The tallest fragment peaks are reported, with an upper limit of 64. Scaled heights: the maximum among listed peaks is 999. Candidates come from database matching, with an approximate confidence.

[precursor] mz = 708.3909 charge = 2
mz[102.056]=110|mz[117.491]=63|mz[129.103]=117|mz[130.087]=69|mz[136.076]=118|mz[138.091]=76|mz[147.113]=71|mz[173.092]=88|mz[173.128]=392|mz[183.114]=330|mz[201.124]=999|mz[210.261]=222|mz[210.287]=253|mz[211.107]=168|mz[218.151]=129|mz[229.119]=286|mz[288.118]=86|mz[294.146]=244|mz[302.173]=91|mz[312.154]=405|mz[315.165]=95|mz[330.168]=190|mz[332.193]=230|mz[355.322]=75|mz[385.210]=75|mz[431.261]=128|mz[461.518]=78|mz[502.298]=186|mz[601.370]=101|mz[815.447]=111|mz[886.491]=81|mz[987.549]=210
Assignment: EVTVTADVVAVNAK
Confidence: 0.99
Chemical formula: C61H106N16O22; Monoisotopic mass: 1414.7668 Da; Mass error: +0.3 ppm; Bond coverage: 10 of 13; Protein match: DUF5666 domain-containing protein (H16_A2157, Q0K9R7); Neutral mass: 1414.767 Da; Order not shown by the fragments: E1-V2, A6-V8
Assignments:
mz[102.056]=110 (a(1)+)|mz[117.491]=63 (n/a)|mz[129.103]=117 (y(1)-H2O+)|mz[130.087]=69 (y(1)-NH3+)|mz[136.076]=118 (n/a)|mz[138.091]=76 (n/a)|mz[147.113]=71 (y(1)+)|mz[173.092]=88 (internal TA)|mz[173.128]=392 (n/a)|mz[183.114]=330 (n/a)|mz[201.124]=999 (a(2)+)|mz[210.261]=222 (n/a)|mz[210.287]=253 (n/a)|mz[211.107]=168 (b(2)-H2O+)|mz[218.151]=129 (y(2)+)|mz[229.119]=286 (b(2)+)|mz[288.118]=86 (internal TAD)|mz[294.146]=244 (n/a)|mz[302.173]=91 (a(3)+)|mz[312.154]=405 (b(3)-H2O+)|mz[315.165]=95 (y(3)-NH3+)|mz[330.168]=190 (b(3)+)|mz[332.193]=230 (y(3)+)|mz[355.322]=75 (n/a)|mz[385.210]=75 (internal ADVV)|mz[431.261]=128 (y(4)+)|mz[461.518]=78 (n/a)|mz[502.298]=186 (y(5)+)|mz[601.370]=101 (y(6)+)|mz[815.447]=111 (n/a)|mz[886.491]=81 (y(9)+)|mz[987.549]=210 (y(10)+)

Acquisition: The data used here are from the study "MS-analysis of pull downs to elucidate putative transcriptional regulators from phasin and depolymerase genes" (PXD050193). Sample organism: Cupriavidus necator H16. Conditions of this sample: strain: Re2058/pCB113 (derived from H16); material: promoter pull-down eluate from crude protein extract; medium: mineral salts medium with canola oil and urea; treatment: promoter DNA pull-down. The proteins underwent trypsin digestion. These spectra were measured on Q Exactive HF. Fragment m/z values are singly charged equivalents where a charge could be assigned, and as recorded otherwise.